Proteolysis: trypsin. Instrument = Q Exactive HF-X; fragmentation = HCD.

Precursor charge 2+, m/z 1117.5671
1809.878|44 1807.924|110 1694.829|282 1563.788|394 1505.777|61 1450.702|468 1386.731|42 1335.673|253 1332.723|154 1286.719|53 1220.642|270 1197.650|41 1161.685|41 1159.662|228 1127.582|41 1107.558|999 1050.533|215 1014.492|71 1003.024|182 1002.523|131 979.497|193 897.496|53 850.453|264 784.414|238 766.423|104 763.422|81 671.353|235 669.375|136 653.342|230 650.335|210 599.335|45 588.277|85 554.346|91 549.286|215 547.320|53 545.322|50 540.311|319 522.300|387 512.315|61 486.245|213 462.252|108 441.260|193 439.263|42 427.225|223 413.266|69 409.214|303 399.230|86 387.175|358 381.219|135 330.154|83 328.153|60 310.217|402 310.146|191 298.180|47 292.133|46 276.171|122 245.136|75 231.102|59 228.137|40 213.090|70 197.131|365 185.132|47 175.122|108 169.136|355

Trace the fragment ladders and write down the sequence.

Precursor at m/z 1117.5671 and 2+, hence neutral mass 2233.120 Da.

From the C-terminus, the y series, with water plus one proton (19.018) as its origin:
y1 175.122: +156.104 = R
y2 276.171: +101.049 = T
y3 462.252: +186.081 = W
y4 549.286: +87.034 = S
y5 650.335: +101.049 = T
y6 763.422: +113.087 = L/I
y7 850.453: +87.031 = S
y8 979.497: +129.044 = E
y9 1050.533: +71.036 = A
y10 1107.558: +57.025 = G
y11 1220.642: +113.084 = L/I
y12 1335.673: +115.031 = D
y13 1450.702: +115.029 = D
y14 1563.788: +113.086 = L/I
y15 1694.829: +131.041 = M
y16 1807.924: +113.095 = L/I
From the last y ion up to MH+: 426.20 = a stretch that the mass alone does not identify

b series, read from the N-terminus, beginning at a proton (1.007):
b2 231.102: +230.095 = perhaps E + T, or M + V (order unknown)
b3 328.153: +97.051 = P
b4 427.225: +99.072 = V
b5 540.311: +113.086 = L/I
b6 671.353: +131.042 = M
b 1014.492: +343.139 = a stretch that the mass alone does not identify
b 1127.582: +113.090 = L/I

Result: <230.095>PVLMLDDLGAESLTSWTR, incomplete where a mass is shown. Any L could be I.

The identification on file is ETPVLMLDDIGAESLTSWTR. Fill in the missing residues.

The gap of 230.095 is ET, calculated 230.090.
Its calculated mass is 2233.094 Da, and the precursor gives 2233.120.

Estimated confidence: very high, 99%
Marked peaks: [(175.122, "y1+"), (276.171, "y2+"), (462.252, "y3+"), (549.286, "y4+"), (650.335, "y5+"), (763.422, "y6+"), (850.453, "y7+"), (979.497, "y8+"), (1050.533, "y9+"), (1107.558, "y10+"), (1220.642, "y11+"), (1335.673, "y12+"), (1450.702, "y13+"), (1563.788, "y14+"), (1694.829, "y15+"), (1807.924, "y16+"), (1002.523, "y18++"), (231.102, "b2+"), (328.153, "b3+"), (427.225, "b4+"), (540.311, "b5+"), (671.353, "b6+"), (1014.492, "b9+"), (1127.582, "b10+"), (213.090, "b2-H2O+"), (310.146, "b3-H2O+"), (409.214, "b4-H2O+"), (522.300, "b5-H2O+"), (653.342, "b6-H2O+"), (766.423, "b7-H2O+"), (399.230, "a4+"), (512.315, "a5+"), (169.136, "int(PV-CO)"), (197.131, "int(PV)"), (245.136, "int(LM)"), (298.180, "int(TPV)"), (310.217, "int(PVL)"), (441.260, "int(PVLM)"), (554.346, "int(PVLML)"), (669.375, "int(PVLMLD)"), (1003.024, "y18++ isotope")]